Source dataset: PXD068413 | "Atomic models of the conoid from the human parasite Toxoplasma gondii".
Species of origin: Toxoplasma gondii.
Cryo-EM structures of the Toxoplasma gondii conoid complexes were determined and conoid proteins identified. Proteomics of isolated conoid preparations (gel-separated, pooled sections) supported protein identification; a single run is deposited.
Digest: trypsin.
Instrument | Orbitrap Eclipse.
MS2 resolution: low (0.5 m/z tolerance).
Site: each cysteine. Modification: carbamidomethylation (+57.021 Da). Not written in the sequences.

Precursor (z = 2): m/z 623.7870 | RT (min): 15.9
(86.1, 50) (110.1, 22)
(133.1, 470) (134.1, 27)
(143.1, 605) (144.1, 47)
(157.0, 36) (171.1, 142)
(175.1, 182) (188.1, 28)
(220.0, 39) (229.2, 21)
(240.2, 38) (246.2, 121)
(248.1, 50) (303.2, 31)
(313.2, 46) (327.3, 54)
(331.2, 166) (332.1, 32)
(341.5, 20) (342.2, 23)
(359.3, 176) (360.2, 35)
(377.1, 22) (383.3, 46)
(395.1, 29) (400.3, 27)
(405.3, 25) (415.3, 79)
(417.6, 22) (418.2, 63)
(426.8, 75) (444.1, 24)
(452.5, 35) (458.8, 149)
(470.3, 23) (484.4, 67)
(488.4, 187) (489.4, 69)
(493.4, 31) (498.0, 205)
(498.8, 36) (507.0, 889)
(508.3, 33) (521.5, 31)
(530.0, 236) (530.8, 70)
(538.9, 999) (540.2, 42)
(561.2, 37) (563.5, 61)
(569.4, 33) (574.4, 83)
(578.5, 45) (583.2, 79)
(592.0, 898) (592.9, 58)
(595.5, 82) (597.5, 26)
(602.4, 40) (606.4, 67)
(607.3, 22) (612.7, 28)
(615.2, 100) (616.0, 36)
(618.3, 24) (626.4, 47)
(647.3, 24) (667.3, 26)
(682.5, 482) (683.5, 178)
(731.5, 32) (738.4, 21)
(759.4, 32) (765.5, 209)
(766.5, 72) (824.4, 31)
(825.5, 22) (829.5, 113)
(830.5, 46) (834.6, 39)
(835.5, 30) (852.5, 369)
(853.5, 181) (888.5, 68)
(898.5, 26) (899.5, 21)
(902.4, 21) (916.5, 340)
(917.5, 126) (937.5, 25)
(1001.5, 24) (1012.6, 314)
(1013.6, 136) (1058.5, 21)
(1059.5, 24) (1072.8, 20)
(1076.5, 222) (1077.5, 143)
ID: GICSM[Oxidation]GHELAR
ID confidence: almost certain
Elemental formula: C49H83N17O17S2
Calculated monoisotopic mass: 1245.5594 Da
Precursor mass error: +0.0 ppm
Intensity explained: 44%
Cleavages seen: 9 of 10
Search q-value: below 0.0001
From protein: Transmembrane protein (TGME49_311230, A0A125YPQ0)
Species: Toxoplasma gondii
Neutral mass: 1245.559 Da
Ion assignments: y1 at 175.1; y2 at 246.2; y3 at 359.3; y4 at 488.4; y6 at 682.5; y7 at 829.5; y8 at 916.5; y8(2+) at 458.8; y9 at 1076.5; y9(2+) at 538.9; y10(2+) at 595.5; b2 at 171.1; b3 at 331.2; b4 at 418.2; b7 at 759.4; b8 at 888.5; b9 at 1001.5; y4-H2O at 470.3; y8-H2O at 898.5; y9-H2O at 1058.5; a2 at 143.1; a3 at 303.2; imm. L/I at 86.1; imm. H at 110.1; y3 M+1 at 360.2; y4 M+1 at 489.4; y6 M+1 at 683.5; y7 M+1 at 830.5; y8 M+1 at 917.5; y9 M+1 at 1077.5